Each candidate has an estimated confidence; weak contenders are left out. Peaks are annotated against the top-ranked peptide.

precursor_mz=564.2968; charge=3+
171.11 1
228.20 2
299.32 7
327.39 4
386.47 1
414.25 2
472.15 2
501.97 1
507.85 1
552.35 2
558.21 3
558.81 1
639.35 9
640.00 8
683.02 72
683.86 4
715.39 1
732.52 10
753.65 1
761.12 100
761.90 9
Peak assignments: b3 = 228.20, a4 = 299.32, b4 = 327.39, b5 = 414.25, y11²⁺ = 639.35, y12²⁺ = 683.02, y13²⁺ = 732.52, y14²⁺ = 761.12
Likeliest peptide: GLGVSGDFVEANELKR, 0.90
Modifications: none | Theoretical neutral mass: 1689.8686 Da | Matched intensity: 85% | Order not shown by the fragments: G1-L2, G6-R16

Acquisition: Species listed for the study: Bathymodiolus thermophilus and Bathymodiolus azoricus. Recorded for this sample: material: gill tissue. The protease used was trypsin. Expect fragment mass errors of up to 0.5 m/z.